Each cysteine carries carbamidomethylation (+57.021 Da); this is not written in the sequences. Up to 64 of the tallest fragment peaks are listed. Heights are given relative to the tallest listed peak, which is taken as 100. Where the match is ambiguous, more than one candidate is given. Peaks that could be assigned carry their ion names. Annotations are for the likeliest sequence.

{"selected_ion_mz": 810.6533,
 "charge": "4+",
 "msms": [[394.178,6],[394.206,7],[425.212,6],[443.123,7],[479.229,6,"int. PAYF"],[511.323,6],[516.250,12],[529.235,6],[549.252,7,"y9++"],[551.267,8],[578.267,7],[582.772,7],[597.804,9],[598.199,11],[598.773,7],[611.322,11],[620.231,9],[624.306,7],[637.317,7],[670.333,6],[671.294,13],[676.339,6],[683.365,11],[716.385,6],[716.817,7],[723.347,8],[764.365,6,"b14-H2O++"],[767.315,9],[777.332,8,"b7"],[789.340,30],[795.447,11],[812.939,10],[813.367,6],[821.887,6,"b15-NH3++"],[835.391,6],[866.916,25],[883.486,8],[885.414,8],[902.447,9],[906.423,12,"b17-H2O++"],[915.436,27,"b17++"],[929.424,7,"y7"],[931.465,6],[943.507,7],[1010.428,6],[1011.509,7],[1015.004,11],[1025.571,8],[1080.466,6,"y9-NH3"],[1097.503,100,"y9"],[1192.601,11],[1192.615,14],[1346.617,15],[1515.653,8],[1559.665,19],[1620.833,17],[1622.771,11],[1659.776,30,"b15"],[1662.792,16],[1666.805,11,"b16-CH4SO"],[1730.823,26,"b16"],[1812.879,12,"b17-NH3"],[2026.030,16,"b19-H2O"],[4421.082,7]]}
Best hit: M(ox)KETAEAFLGHNVTNAVITVPAYFNDSQR (60%); alternatively something unlisted (40%)
Observed mass: 3238.584 Da

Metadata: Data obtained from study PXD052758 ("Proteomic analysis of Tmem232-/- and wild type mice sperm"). Species of origin: Mus musculus. The sample: material: sperm from caudal epididymis; time: 8 weeks old; multiplexed genotypes: Tmem232 knockout and wild type. Protein cleavage by trypsin. Spectra were acquired on timsTOF Pro. Note that fragments of known charge are reported as if singly charged.